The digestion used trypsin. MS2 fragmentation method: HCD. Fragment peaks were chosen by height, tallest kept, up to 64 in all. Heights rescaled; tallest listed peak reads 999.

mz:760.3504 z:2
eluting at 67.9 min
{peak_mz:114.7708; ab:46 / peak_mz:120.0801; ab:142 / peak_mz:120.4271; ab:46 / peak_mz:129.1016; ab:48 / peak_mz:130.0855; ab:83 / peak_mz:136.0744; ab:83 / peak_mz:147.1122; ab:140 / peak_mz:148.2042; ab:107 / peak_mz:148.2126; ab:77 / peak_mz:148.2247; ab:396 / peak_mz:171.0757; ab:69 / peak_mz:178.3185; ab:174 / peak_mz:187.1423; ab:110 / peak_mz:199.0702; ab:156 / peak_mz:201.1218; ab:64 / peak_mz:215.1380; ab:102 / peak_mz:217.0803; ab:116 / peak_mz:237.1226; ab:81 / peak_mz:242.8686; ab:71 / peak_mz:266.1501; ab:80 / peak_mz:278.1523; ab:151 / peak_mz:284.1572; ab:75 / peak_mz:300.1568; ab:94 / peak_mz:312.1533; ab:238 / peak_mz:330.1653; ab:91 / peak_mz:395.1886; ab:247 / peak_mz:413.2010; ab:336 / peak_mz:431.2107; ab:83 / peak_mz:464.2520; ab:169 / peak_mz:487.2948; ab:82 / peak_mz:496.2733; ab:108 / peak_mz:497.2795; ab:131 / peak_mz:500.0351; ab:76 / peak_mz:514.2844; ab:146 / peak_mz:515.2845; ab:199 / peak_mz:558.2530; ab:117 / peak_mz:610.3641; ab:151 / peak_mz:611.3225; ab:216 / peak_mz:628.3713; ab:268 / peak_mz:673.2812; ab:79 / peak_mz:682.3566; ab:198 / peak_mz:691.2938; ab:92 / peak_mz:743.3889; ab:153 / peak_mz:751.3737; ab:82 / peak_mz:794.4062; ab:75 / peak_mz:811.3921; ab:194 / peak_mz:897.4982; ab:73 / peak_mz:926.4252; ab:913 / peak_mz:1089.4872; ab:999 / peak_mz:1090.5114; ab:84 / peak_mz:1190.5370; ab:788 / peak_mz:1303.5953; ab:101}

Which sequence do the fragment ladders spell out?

The uncharged mass of the precursor at m/z 760.3504 (2+) is 1518.686 Da.

Reading the y ions from the C-terminus, with water plus a proton (19.018) as the start:
y1 147.1122: +128.0944 = K
y2 278.1523: +131.0401 = M
y4 464.2520: +186.0997 = a gap that could be S + V
y5 611.3225: +147.0705 = F
y6 682.3566: +71.0341 = A
y7 811.3921: +129.0355 = E
y8 926.4252: +115.0331 = D
y9 1089.4872: +163.0620 = Y
y10 1190.5370: +101.0498 = T
What remains between the final y ion and the whole peptide (MH+)? 329.16 = a stretch of undetermined residues

b ladder as read from the N-terminus, with a proton (1.007) as the base:
b2 217.0803: +216.0730 = a gap that could be D + T, or E + S
b3 330.1653: +113.0850 = L/I
b4 431.2107: +101.0454 = T

Sequence with mass gaps: [216.0730]LTYDEAF[186.0997]MK. Read L as L or I.

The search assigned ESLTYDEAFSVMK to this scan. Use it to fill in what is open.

- ES: calculated 216.075, observed 216.0730
- SV: calculated 186.100, observed 186.0997
Total: 1518.691 Da calculated, 1518.686 Da from the precursor.

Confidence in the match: confident
Marked peaks: imm. F at 120.08 | y1-H2O at 129.10 | y1-NH3 at 130.09 | imm. Y at 136.07 | y1 at 147.11 | int. LT-CO at 187.14 | b2-H2O at 199.07 | int. SL at 201.12 | int. LT at 215.14 | b2 at 217.08 | y2 at 278.15 | b3-H2O at 312.15 | b3 at 330.17 | b4-H2O at 413.20 | b4 at 431.21 | y4 at 464.25 | y5 at 611.32 | y6 at 682.36 | b6-H2O at 691.29 | y7 at 811.39 | y8 at 926.43 | y9 at 1089.49 | y10 at 1190.54